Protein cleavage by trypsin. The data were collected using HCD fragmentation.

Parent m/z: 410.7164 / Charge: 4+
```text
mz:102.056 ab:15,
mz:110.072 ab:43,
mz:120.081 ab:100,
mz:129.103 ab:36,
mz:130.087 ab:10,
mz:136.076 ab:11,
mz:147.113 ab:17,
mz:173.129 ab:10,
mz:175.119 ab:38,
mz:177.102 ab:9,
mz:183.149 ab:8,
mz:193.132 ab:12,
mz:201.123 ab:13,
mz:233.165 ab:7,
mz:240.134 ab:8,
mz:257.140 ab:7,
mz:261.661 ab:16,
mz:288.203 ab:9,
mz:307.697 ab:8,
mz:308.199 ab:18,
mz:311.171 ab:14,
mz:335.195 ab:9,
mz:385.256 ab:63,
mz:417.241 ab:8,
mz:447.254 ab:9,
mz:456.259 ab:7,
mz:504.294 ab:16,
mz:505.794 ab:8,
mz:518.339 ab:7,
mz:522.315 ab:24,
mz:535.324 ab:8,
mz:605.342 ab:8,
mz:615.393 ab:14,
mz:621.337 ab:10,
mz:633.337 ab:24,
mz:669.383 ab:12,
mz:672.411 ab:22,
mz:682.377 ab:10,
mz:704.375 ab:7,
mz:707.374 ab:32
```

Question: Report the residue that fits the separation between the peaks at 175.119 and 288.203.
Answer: Observed difference: 113.084. Matching residue: leucine or isoleucine (L/I). Residue mass: 113.084.

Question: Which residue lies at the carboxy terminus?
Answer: R (arginine).

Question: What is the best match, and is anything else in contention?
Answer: NEEEKVEIFHPLR [secure, 99%]

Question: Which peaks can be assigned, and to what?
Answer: 102.056 = imm. E; 110.072 = imm. H; 120.081 = imm. F; 175.119 = y1; 193.132 = y3^2; 261.661 = y4^2; 288.203 = y2; 335.195 = y5^2; 385.256 = y3; 447.254 = y7-H2O^2; 456.259 = y7^2; 505.794 = y8^2; 522.315 = y4; 669.383 = y5

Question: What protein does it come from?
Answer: Mitochondrial fission regulator 2 (MTFR2, Q6P444, Homo sapiens), residues 100 to 112.

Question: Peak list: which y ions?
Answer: y1, y2, y3, y4, y5, y7 and y8.